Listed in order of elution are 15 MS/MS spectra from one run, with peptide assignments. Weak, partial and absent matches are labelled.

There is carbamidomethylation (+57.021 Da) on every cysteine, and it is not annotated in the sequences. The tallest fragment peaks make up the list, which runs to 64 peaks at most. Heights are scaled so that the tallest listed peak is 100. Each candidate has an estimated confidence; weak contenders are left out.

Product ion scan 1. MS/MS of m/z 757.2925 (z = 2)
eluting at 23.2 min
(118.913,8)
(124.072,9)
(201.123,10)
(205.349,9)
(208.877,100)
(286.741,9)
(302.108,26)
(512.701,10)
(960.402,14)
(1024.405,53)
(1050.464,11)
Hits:
1. SSEDAPVDSM(+15.99)GCDK, probability 60%
What each peak is:
512.701	y9++
960.402	y9-CH4SO
1024.405	y9

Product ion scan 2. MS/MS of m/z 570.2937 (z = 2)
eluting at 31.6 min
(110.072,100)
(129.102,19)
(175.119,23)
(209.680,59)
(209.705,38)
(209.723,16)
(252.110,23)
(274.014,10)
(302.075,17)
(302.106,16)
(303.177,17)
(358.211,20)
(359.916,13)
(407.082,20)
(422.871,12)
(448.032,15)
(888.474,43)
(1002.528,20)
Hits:
1. HNTLLEEQR, probability 80%
What each peak is:
110.072	Imm-H
175.119	y1
252.110	b2
303.177	y2
888.474	y7
1002.528	y8

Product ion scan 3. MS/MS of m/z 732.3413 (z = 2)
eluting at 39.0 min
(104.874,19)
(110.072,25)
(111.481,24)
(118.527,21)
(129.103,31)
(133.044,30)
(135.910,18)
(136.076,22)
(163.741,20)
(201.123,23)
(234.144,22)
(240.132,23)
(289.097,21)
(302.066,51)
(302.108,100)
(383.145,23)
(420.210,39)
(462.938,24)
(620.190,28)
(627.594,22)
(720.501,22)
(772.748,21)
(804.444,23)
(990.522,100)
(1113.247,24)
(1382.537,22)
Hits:
1. ANCQGETLAVADSK, probability 85%
Mods: only the fixed ones
Theoretical neutral mass: 1462.6722 Da
Mass error: -2.8 ppm
Order not shown by the fragments: A1-Q4, G5-E6, T7-V10, A11-D12, S13-K14
What each peak is:
129.103	y1-H2O
133.044	Imm-C(cam)
234.144	y2
420.210	y4
804.444	y8
990.522	y10

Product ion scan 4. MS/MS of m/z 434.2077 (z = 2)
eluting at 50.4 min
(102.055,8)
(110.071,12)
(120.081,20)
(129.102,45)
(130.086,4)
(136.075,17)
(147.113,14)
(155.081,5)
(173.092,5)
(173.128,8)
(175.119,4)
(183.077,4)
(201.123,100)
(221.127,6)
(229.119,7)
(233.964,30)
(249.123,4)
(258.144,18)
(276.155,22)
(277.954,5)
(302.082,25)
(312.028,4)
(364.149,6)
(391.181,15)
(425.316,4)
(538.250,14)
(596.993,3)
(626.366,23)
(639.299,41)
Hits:
1. DLTFDEK, probability 99%
Mods: none
Theoretical neutral mass: 866.4022 Da
Mass error: -1.5 ppm
Order not shown by the fragments: D1-L2
What each peak is:
102.055	Imm-E
120.081	Imm-F
129.102	y1-H2O
130.086	y1-NH3
147.113	y1
201.123	a2
221.127	internal TF-CO
229.119	b2
249.123	internal TF
258.144	y2-H2O
276.155	y2
364.149	internal TFD
391.181	y3
538.250	y4
639.299	y5

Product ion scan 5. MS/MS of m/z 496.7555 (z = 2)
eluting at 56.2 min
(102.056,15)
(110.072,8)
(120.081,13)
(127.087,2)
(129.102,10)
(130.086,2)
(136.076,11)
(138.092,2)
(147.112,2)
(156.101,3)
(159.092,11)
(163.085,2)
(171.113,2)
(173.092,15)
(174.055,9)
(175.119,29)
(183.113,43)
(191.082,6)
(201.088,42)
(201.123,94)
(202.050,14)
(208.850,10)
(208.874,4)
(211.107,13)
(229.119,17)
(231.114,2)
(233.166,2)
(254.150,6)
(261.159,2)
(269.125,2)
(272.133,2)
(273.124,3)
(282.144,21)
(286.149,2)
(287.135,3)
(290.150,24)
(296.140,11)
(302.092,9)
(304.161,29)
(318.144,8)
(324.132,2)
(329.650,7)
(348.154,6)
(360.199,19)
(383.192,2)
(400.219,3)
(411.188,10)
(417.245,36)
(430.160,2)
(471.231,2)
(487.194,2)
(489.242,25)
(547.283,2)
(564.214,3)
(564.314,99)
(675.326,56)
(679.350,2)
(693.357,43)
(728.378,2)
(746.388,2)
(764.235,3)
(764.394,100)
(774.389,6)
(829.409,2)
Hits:
1. EVAEFIER, probability 98%
Mods: none
Theoretical neutral mass: 991.4975 Da
Mass error: -1.0 ppm
Order not shown by the fragments: E1-V2
What each peak is:
102.056	a1
120.081	Imm-F
171.113	internal VA
173.092	internal AE-CO
175.119	y1
201.088	internal AE
201.123	a2
211.107	b2-H2O
229.119	b2
233.166	internal FI-CO
261.159	internal FI
282.144	b3-H2O
286.149	y2-H2O
287.135	y2-NH3
304.161	y2
348.154	internal AEF
400.219	y3-NH3
411.188	b4-H2O
417.245	y3
547.283	y4-NH3
564.314	y4
693.357	y5
746.388	y6-H2O
764.394	y6

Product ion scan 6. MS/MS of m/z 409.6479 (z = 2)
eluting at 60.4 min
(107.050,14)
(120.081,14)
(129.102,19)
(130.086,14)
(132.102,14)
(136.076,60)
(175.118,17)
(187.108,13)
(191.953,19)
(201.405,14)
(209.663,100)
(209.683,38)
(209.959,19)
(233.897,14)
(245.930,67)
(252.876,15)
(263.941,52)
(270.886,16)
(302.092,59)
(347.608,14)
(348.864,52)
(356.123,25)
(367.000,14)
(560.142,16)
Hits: unassigned

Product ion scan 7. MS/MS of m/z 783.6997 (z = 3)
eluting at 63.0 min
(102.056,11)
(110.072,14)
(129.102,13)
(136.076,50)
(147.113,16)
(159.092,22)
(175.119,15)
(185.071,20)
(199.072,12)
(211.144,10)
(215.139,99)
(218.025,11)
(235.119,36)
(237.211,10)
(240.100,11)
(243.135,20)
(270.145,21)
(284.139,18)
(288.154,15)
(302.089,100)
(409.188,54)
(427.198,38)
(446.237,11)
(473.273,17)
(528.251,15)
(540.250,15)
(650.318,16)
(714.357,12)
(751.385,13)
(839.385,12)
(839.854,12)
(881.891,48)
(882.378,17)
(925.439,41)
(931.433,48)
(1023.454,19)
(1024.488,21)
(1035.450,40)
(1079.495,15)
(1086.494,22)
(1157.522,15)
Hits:
1. HPLTNLCNELADEQSVEHSR, probability 90%
Mods: only the fixed ones
Theoretical neutral mass: 2348.0815 Da
Mass error: -1.8 ppm
Order not shown by the fragments: H1-P2, L3-E9, D12-Q14, S15-V16, E17-S19
What each peak is:
102.056	Imm-E
110.072	Imm-H
175.119	y1
235.119	b2
528.251	y4
540.250	b9++
714.357	y6
1079.495	b9
1086.494	y9
1157.522	y10

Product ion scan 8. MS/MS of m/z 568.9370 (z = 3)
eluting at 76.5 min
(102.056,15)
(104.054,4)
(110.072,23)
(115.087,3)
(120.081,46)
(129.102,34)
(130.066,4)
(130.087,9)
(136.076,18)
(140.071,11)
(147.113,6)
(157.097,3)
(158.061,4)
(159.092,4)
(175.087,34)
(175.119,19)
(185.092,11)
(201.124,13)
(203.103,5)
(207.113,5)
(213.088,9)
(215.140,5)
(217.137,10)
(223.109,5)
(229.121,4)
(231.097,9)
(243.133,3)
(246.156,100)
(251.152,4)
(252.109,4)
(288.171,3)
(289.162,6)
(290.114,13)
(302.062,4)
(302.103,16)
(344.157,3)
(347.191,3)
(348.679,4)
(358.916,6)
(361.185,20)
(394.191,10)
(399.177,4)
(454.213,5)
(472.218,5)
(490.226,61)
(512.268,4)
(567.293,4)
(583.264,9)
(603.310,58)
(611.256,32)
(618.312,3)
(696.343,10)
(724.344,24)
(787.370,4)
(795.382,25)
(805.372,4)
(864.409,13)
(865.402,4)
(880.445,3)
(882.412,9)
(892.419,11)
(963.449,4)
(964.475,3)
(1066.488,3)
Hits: unidentified

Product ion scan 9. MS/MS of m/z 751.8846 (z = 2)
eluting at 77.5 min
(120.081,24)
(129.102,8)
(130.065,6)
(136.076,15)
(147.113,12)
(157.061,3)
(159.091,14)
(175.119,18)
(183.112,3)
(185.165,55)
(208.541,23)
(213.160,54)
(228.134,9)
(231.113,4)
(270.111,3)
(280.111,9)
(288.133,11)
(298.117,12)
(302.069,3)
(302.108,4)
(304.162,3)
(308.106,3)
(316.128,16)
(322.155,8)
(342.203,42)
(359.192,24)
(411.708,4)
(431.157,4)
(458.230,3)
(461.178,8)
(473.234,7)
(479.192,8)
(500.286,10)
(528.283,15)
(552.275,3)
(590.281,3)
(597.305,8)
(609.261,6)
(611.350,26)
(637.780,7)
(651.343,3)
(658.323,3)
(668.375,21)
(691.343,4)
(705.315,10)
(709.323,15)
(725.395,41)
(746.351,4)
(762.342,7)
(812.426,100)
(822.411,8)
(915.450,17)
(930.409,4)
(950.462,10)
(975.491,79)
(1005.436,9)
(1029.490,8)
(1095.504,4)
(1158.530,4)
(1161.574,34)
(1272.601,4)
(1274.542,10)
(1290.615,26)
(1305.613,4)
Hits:
1. LVEWYSGGPPIER, probability 99%
Mods: none
Theoretical neutral mass: 1501.7565 Da
Mass error: -1.3 ppm
Order not shown by the fragments: L1-V2, P9-I11
What each peak is:
136.076	Imm-Y
159.091	Imm-W
175.119	y1
185.165	a2
213.160	b2
288.133	internal EW-CO
298.117	internal EW-H2O
304.162	y2
316.128	internal EW
342.203	b3
479.192	internal EWY
500.286	a4
528.283	b4
611.350	y5
651.343	y6-NH3
668.375	y6
691.343	b5
725.395	y7
812.426	y8
975.491	y9
1161.574	y10
1272.601	y11-H2O
1290.615	y11
Likely co-fragmented peptide: AHAESVNLQFENPLDENTAR, 3+, precursor 752.36. Ions: y6 705.315, b7 709.323, b8 822.411, y8 915.450, y11 1305.613

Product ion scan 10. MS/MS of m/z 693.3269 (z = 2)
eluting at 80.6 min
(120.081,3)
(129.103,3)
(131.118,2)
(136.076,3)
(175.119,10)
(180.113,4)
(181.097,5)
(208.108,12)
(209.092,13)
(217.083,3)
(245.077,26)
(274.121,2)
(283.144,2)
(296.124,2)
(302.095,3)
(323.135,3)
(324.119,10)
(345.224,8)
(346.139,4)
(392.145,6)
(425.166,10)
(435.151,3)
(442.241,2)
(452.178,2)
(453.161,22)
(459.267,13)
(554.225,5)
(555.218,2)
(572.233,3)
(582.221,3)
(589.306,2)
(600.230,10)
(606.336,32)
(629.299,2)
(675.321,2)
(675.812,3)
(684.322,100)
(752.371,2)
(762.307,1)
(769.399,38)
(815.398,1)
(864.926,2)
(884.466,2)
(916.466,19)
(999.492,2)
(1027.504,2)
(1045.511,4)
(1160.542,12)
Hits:
1. QPDEFYFNGLR, probability 99%
Mods: none
Theoretical neutral mass: 1384.6412 Da
Mass error: -1.4 ppm
Order not shown by the fragments: G9-L10
What each peak is:
120.081	Imm-F
136.076	Imm-Y
175.119	y1
208.108	b2-H2O
209.092	b2-NH3
217.083	internal DE-CO
245.077	internal DE
323.135	b3-H2O
324.119	b3-NH3
345.224	y3
392.145	internal DEF
442.241	y4-NH3
452.178	b4-H2O
453.161	b4-NH3
459.267	y4
589.306	y5-NH3
600.230	b5-NH3
606.336	y5
629.299	y10++
684.322	precursor-H2O++
752.371	y6-NH3
762.307	b6-H2O
769.399	y6
916.466	y7
1027.504	y8-H2O
1045.511	y8
1160.542	y9

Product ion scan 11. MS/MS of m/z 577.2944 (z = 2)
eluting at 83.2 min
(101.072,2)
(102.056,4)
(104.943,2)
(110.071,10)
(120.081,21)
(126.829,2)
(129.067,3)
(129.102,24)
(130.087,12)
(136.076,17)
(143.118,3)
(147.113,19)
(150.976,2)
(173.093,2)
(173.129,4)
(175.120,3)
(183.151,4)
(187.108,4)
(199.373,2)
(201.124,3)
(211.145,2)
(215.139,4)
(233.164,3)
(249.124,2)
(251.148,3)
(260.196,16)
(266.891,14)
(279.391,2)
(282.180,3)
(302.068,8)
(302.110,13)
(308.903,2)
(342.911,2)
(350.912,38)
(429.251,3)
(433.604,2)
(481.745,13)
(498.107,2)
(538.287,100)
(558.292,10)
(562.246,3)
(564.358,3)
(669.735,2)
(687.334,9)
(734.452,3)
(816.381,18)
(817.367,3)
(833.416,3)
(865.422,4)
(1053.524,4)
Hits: not identified

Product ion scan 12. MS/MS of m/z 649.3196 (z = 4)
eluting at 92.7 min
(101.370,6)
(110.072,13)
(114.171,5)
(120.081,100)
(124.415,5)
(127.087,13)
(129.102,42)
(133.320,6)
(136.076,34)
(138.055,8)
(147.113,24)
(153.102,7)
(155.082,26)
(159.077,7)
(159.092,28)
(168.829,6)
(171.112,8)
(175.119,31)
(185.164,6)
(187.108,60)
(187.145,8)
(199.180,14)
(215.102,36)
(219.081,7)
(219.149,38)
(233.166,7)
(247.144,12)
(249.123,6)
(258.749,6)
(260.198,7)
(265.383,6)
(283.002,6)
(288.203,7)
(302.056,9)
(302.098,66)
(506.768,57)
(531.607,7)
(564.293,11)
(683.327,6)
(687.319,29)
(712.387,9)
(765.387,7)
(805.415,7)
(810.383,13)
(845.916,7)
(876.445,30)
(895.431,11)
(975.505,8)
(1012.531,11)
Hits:
1. KIFVSDDAVFVDMDPGHSFQAIR, probability 90%
Mods: none
Theoretical neutral mass: 2593.2635 Da
Mass error: -5.5 ppm
Order not shown by the fragments: K1-D7, F10-V11, D12-M13, P15-A21
What each peak is:
110.072	Imm-H
120.081	Imm-F
175.119	y1
288.203	y2
302.098	internal DDA
506.768	y9++
564.293	y10++
687.319	y12++
805.415	b7
810.383	y14++
876.445	b8
895.431	y16++
975.505	b9
1012.531	y9

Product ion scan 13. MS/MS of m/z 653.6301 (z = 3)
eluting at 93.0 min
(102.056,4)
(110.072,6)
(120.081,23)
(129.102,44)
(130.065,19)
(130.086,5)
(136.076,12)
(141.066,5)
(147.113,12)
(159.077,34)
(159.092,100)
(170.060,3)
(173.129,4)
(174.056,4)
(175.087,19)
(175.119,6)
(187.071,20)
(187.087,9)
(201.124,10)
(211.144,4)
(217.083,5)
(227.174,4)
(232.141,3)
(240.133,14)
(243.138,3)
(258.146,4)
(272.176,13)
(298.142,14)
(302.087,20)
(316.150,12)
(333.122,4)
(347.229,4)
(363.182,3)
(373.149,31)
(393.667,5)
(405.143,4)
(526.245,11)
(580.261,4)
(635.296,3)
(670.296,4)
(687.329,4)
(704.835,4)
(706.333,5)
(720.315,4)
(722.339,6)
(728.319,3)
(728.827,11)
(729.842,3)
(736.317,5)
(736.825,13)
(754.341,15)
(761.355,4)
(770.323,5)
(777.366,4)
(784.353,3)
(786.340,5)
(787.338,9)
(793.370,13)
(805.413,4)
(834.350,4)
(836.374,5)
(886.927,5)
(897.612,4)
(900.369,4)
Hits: none found

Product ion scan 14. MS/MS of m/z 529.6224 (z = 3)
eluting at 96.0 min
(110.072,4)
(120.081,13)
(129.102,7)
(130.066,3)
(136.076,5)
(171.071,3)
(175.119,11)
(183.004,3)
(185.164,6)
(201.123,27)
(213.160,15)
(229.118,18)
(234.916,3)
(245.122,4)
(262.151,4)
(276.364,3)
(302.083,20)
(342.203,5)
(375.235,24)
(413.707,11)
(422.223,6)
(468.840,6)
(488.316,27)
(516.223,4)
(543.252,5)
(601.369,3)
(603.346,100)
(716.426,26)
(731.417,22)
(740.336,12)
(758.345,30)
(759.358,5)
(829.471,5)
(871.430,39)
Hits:
1. IEHYTNIIDLLSR, probability 99%
Mods: none
Theoretical neutral mass: 1585.8464 Da
Mass error: -0.7 ppm
Order not shown by the fragments: I1-Y4, T5-N6
What each peak is:
110.072	Imm-H
136.076	Imm-Y
175.119	y1
201.123	internal LS
229.118	internal ID
245.122	y2-NH3
262.151	y2
342.203	internal IID
375.235	y3
488.316	y4
516.223	internal HYTN
543.252	b4
603.346	y5
716.426	y6
740.336	b6-H2O
758.345	b6
871.430	b7

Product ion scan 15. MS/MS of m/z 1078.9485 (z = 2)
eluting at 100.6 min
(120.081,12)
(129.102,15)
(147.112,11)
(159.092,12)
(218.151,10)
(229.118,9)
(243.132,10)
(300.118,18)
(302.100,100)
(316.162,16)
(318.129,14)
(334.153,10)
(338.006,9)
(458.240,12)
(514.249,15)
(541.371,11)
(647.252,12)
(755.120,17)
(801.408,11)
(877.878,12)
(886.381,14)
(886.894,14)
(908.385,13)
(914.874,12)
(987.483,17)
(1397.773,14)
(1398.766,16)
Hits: no peptide assigned

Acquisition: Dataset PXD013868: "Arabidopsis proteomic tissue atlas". Organism(s): Arabidopsis thaliana. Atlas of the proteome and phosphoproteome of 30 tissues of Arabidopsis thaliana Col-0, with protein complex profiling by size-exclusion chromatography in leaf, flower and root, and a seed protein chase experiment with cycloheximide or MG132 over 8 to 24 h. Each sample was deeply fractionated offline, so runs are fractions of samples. The sample: strain: Columbia-0; genotype: wild type. Peptides were generated by digestion with trypsin. For these measurements the instrument was Q Exactive HF and fragmentation was done by HCD.